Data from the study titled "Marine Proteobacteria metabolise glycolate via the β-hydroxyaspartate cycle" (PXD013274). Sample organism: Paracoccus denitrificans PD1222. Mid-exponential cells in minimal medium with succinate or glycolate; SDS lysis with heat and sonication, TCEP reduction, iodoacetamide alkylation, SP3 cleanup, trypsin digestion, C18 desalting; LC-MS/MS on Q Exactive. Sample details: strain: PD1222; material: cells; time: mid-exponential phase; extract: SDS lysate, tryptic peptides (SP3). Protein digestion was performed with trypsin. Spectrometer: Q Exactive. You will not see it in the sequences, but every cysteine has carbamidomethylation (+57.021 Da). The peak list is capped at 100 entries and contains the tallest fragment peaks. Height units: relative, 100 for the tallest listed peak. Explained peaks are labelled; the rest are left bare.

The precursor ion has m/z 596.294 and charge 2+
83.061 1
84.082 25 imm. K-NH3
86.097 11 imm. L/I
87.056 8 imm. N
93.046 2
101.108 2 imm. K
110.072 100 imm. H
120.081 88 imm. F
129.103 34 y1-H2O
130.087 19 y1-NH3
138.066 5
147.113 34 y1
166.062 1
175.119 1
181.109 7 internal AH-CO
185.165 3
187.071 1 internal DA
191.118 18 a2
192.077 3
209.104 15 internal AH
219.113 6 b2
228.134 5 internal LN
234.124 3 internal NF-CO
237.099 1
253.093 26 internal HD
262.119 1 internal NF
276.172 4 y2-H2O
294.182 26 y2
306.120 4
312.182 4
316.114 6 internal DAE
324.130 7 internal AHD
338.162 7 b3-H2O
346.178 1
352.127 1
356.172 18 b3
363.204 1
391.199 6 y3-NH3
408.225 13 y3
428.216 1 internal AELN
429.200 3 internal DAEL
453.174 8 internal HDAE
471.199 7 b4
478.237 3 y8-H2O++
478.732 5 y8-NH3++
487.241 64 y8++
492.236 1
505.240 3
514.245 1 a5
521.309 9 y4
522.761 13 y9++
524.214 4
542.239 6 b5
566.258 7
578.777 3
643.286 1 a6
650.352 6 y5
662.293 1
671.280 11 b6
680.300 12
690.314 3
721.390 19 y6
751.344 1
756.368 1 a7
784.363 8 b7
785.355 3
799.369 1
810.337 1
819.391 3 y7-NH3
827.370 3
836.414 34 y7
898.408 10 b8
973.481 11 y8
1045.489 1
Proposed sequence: FAHDAELNFK [firm, 99%]
PTMs: none
Explained intensity: 90%
Cleavages seen: 9 of 9
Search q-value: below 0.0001
Source protein: DUF1476 domain-containing protein (Pden_2862, A1B602)
Species: Paracoccus denitrificans
Measured neutral mass: 1190.573 Da
Residues the ladder does not order: none